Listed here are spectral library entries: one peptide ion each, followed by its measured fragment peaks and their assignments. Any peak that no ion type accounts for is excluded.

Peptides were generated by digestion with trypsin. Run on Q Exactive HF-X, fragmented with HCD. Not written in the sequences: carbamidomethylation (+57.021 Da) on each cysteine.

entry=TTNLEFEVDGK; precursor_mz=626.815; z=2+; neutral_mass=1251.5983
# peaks
peak(120.08, 78) Imm-F
peak(129.10, 22) y1-H2O
peak(130.09, 59) y1-NH3
peak(147.11, 13) y1
peak(175.11, 70) a2
peak(185.09, 24) b2-H2O
peak(186.13, 7) y2-H2O
peak(203.11, 61) b2
peak(204.14, 46) y2
peak(299.14, 24) b3-H2O
peak(317.15, 31) b3
peak(319.17, 44) y3
peak(357.18, 12) int NLE
peak(402.24, 10) a4
peak(406.17, 7) int EFE
peak(413.21, 8) b4-NH3
peak(418.24, 32) y4
peak(430.24, 14) b4
peak(529.27, 7) y5-H2O
peak(542.26, 6) b5-NH3
peak(547.28, 28) y5
peak(618.31, 7) precursor-NH3^2
peak(694.35, 81) y6
peak(805.38, 100) y7-H2O
peak(823.39, 78) y7
peak(936.48, 41) y8
peak(1033.49, 15) y9-NH3
peak(1050.53, 60) y9
END
ID confidence: almost certain, 99%

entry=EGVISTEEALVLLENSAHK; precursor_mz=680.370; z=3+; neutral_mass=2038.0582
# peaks
peak(102.06, 25) a1
peak(110.07, 29) Imm-H
peak(129.10, 64) y1-H2O
peak(147.11, 35) y1
peak(169.06, 23) b2-H2O
peak(187.07, 83) b2
peak(258.15, 27) a3
peak(268.13, 25) b3-H2O
peak(284.17, 19) y2
peak(286.14, 64) b3
peak(556.29, 23) y5
peak(685.34, 53) y6
peak(777.42, 29) y14^2
peak(798.42, 69) y7
peak(820.94, 39) y15^2
peak(877.48, 15) y16^2
peak(911.50, 100) y8
peak(1010.58, 59) y9
END
ID confidence: almost certain, 99%

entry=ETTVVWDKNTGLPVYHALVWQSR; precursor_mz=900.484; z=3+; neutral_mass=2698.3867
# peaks
peak(110.07, 27) Imm-H
peak(136.08, 19) Imm-Y
peak(159.09, 9) Imm-W
peak(169.14, 15) int PV-CO
peak(173.13, 9) int TV-CO
peak(175.12, 18) y1
peak(183.15, 20) int LP-CO
peak(197.13, 22) int PV
peak(201.13, 10) int TV
peak(211.15, 9) int LP
peak(213.09, 8) b2-H2O
peak(301.13, 9) int YH
peak(314.14, 42) b3-H2O
peak(329.18, 10) y5-H2O^2
peak(332.15, 19) b3
peak(390.21, 8) y3
peak(403.22, 10) a4
peak(413.21, 49) b4-H2O
peak(431.22, 29) b4
peak(498.78, 25) y8^2
peak(512.28, 21) b5-H2O
peak(530.29, 19) b5
peak(576.30, 36) y4
peak(580.31, 19) y9^2
peak(675.37, 28) y5
peak(678.37, 66) y11^2
peak(716.37, 12) b6
peak(788.45, 47) y6
peak(859.49, 62) y7
peak(870.97, 10) y15^2
peak(894.48, 18) precursor-H2O^3
peak(920.98, 9) b16^2
peak(935.02, 18) y16^2
peak(992.54, 25) y17^2
peak(996.55, 44) y8
peak(1085.58, 46) y18^2
peak(1135.12, 23) y19^2
peak(1155.63, 100) b20^2
peak(1159.62, 27) y9
peak(1231.62, 8) b11
peak(1258.68, 7) y10
peak(1344.70, 14) b12
peak(1355.74, 40) y11
END
ID confidence: almost certain, 99%